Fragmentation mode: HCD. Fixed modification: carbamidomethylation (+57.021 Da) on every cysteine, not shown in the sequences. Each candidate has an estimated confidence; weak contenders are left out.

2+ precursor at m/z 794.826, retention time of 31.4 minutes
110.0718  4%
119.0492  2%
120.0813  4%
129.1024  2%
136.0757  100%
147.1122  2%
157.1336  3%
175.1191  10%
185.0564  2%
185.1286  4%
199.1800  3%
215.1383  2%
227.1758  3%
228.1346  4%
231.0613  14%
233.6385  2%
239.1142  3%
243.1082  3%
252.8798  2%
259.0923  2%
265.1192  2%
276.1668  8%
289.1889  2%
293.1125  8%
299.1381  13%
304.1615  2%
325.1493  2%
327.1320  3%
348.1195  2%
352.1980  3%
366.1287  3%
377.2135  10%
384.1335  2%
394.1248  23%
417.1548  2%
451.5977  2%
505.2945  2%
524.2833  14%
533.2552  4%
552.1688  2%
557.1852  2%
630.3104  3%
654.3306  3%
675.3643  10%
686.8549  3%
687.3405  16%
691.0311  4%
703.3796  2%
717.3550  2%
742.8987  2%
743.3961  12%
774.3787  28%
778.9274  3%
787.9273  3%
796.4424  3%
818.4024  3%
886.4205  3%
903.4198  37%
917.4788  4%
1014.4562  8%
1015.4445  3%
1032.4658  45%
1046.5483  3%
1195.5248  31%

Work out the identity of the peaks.
175.1191 y1; 276.1668 y2; 377.2135 y3; 524.2833 y4; 687.3405 y5; 774.3787 y6; 903.4198 y7; 1032.4658 y8; 1195.5248 y9; 231.0613 b2; 394.1248 b3; 557.1852 b4; 1014.4562 y8-H2O; 1015.4445 y8-NH3; 366.1287 a3; 259.0923 int. EE; 265.1192 int. YE-CO; 293.1125 int. YE; 299.1381 int. YY-CO; 327.1320 int. YY; 120.0813 imm F; 136.0757 imm Y

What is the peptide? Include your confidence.
DDYYEESYFTTR
Reliability: 99%

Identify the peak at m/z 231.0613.
Peak at m/z 231.0613, assigned b2: the first 2 residues (DD), charge 1+.